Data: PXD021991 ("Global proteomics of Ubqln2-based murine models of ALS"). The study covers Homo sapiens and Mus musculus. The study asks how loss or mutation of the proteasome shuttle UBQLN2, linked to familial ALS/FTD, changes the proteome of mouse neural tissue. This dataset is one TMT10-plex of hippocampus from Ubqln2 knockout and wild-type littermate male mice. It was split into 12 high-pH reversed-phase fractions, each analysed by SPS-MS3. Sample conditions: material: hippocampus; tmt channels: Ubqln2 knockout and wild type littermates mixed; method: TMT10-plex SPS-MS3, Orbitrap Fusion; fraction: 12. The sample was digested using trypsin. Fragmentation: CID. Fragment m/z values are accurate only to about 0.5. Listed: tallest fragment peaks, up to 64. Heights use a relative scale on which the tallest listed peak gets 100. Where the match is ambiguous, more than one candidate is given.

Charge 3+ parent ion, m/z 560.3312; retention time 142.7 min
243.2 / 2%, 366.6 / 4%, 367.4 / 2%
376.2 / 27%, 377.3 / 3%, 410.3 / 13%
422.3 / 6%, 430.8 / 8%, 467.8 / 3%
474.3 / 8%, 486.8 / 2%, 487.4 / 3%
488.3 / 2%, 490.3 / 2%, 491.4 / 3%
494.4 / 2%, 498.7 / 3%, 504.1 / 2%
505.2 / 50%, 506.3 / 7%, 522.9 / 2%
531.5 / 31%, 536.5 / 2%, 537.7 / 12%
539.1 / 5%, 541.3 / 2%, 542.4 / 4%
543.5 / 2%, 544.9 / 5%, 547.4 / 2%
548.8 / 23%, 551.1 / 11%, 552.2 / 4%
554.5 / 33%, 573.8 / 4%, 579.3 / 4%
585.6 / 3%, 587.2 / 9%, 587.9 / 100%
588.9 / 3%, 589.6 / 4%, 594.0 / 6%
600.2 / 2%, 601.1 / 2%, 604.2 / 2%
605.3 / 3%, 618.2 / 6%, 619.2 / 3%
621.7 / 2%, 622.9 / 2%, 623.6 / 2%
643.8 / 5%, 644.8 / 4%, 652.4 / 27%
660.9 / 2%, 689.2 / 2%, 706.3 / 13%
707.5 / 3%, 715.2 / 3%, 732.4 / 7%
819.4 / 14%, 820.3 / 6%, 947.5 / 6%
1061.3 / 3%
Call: [TMT6plex]-YEALIQNLEK[TMT6plex]
Certainty: 90%
Competing matches: [TMT6plex]-YEAIIQNLEK[TMT6plex] (10%)
The sequence fits with Ile and with Leu.
Mods: a TMT 6/10/11-plex tag on the N-terminus and a TMT 6/10/11-plex tag on K10; Mass error: +0.6 ppm; Intensity explained: 67%; Residues whose order the peaks leave open: Y1-L4
Identified fragments (best match): 376.2 (y1), 377.3 (y1 isotope), 410.3 (b5 2+), 430.8 (y5 2+), 474.3 (b6 2+), 505.2 (y2), 506.3 (y2 isotope), 531.5 (b7 2+), 554.5 (p-H2O 3+), 587.9 (b8 2+), 618.2 (y3), 619.2 (y3 isotope), 652.4 (b9 2+), 706.3 (b4), 732.4 (y4), 819.4 (b5), 820.3 (b5 isotope), 947.5 (b6)